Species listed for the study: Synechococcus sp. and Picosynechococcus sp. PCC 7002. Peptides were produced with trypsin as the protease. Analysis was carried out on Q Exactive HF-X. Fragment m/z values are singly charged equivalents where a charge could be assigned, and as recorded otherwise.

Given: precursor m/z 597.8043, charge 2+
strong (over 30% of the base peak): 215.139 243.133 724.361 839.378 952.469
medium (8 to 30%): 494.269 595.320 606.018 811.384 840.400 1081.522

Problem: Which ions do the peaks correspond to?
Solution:
215.139,a2
243.133,b2
494.269,y4
595.320,y5
724.361,y6
839.378,y7
952.469,y8
1081.522,y9

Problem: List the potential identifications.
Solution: {"LELDETFTAR": "near certain, 99%"}

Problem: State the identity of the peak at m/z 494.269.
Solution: m/z 494.269 is identified as y4, representing the last 4 residues (FTAR), charge 1+.

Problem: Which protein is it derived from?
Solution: SPFH/Band 7/PHB domain protein (L3556_01390, A0ABT6EUS1, Candidatus Synechococcus), residues 125 to 134.